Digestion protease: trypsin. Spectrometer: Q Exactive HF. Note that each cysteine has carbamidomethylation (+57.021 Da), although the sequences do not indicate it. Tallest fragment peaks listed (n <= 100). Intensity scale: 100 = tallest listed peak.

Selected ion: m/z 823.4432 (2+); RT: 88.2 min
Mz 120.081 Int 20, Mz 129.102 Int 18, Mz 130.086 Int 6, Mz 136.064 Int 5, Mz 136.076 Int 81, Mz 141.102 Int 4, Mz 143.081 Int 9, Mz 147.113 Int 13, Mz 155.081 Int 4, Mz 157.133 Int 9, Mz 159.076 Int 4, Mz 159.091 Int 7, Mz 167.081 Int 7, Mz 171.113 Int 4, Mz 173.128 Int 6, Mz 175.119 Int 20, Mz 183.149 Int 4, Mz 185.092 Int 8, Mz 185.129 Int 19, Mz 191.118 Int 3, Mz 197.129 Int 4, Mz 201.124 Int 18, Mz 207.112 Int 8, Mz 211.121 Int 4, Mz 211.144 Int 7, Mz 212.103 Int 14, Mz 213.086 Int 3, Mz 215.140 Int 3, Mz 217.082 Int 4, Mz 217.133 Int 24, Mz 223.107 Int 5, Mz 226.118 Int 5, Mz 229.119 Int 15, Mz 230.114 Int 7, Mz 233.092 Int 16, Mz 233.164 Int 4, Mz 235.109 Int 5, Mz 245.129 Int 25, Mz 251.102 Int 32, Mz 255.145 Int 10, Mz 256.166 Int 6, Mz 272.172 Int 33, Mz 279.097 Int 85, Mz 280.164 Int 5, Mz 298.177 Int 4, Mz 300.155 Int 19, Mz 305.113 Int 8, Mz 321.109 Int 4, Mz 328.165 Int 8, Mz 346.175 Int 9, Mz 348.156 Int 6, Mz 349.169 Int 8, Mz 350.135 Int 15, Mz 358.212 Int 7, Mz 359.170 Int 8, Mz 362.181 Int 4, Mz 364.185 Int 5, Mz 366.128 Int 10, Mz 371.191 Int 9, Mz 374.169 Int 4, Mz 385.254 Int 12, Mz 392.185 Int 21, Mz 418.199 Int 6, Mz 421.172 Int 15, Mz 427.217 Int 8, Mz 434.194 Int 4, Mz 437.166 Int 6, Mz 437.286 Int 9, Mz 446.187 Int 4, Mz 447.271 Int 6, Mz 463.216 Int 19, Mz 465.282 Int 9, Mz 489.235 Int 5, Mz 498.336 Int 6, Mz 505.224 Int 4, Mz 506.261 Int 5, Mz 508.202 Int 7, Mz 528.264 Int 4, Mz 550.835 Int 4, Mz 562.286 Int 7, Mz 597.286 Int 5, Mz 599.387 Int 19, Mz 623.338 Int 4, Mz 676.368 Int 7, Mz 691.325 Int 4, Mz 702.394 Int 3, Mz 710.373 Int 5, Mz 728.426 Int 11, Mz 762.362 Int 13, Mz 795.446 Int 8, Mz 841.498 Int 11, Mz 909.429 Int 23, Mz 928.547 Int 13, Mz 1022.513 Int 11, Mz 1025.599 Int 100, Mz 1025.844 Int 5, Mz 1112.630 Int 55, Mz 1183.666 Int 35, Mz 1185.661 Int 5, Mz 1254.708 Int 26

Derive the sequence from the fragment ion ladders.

Precursor at m/z 823.4432 and 2+, hence neutral mass 1644.872 Da.

y ladder as read from the C-terminus, with water plus a proton (19.018) as the base:
y1 175.119: +156.101 = R
y2 272.172: +97.053 = P
y3 385.254: +113.082 = L/I
y4 498.336: +113.082 = L/I
y5 599.387: +101.051 = T
y6 728.426: +129.039 = E
y8 928.547: +200.121 = possibly L/I + S, or T + V (order not shown)
y9 1025.599: +97.052 = P
y10 1112.630: +87.031 = S
y11 1183.666: +71.036 = A
y12 1254.708: +71.042 = A
Gap between the last y ion and the whole peptide (MH+): 391.17 = residues left unassigned

From the N-terminus, the b series, with one proton (1.007) as its origin:
b2 279.097: +278.090 = possibly D + Y, or F + M, or M + M(+15.99) (order not shown)
b3 392.185: +113.088 = L/I
b4 463.216: +71.031 = A

That gives <gap 278.090>LAASP<gap 200.121>ETLLPR; these steps do not settle the rest. Read L as L or I.

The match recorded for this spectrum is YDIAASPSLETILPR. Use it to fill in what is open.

278.090 = YD (calculated 278.090)
200.121 = SL (calculated 200.116)
Its calculated mass is 1644.872 Da, and the precursor gives 1644.872.

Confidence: very high, 99%
Annotation: {"y1": 175.119, "y2": 272.172, "y3": 385.254, "y4": 498.336, "y5": 599.387, "y6": 728.426, "y8": 928.547, "y9": 1025.599, "y10": 1112.630, "y11": 1183.666, "y12": 1254.708, "b2": 279.097, "b3": 392.185, "b4": 463.216, "y2-NH3": 255.145, "b3-H2O": 374.169, "a2": 251.102, "a3": 364.185, "int AA": 143.081, "int IA-CO": 157.133, "int AS": 159.076, "int SP-H2O": 167.081, "int SL-CO": 173.128, "int LP-CO": 183.149, "int SP": 185.092, "int IA": 185.129, "int TI-H2O": 197.129, "int SL": 201.124, "int LP": 211.144, "int AAS-H2O": 212.103, "int TI": 215.140, "int DI": 229.119, "int AAS": 230.114, "int IAA": 256.166, "int PSL-H2O": 280.164, "int PSL": 298.177, "int DIA": 300.155, "int DIAA": 371.191, "int PSLE": 427.217, "int PSLET": 528.264, "imm(Y)": 136.076}